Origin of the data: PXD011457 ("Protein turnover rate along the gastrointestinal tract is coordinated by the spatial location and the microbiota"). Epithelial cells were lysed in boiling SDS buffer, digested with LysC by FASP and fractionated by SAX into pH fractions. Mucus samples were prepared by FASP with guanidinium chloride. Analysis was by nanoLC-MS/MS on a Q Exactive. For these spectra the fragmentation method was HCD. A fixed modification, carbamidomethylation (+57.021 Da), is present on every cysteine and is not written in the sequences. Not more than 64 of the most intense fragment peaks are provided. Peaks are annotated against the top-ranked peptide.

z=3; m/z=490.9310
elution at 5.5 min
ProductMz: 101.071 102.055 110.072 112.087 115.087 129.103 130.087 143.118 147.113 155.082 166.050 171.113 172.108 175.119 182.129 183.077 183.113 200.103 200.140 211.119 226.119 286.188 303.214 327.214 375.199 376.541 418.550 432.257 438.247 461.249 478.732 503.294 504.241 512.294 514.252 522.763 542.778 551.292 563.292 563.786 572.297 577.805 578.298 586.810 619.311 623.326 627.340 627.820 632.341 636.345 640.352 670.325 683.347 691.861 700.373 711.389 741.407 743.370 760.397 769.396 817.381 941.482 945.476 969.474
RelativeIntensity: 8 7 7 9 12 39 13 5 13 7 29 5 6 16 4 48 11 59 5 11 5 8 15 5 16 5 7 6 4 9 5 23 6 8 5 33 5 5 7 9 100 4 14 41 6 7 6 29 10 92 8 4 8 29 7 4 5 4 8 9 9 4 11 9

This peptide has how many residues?
Its length is 13 residues.

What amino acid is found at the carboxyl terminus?
Lysine, written K.

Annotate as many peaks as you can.
636.345 y11(2+), 200.103 b2, 183.077 b2-17, 586.810 y10(2+), 129.103 y1-18, 691.861 y12-17(2+), 503.294 y4, 303.214 y2, 578.298 y10-17(2+), 130.087 y1-17, 147.113 y1, 945.476 y8, 632.341 y5, 112.087 R-17 immonium, 101.071 Q immonium, 760.397 y6, 286.188 y2-17, 102.055 E immonium, 700.373 y12(2+), 432.257 y3, 172.108 a2, 627.340 y11-18(2+), 143.118 VA-28 internal, 551.292 y9(2+), 327.214 VAR internal, 171.113 VA internal, 542.778 y9-17(2+), 711.389 b7, 743.370 y6-17, 577.805 y10-18(2+)

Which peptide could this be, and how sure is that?
* AQVARGQQEAERK: 99%

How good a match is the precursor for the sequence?
Calc. m/z 490.9306, error +0.9 ppm.

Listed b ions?
b2 and b7.

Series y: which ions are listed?
y1, y2, y3, y4, y5, y6, y8, y9, y10, y11 and y12.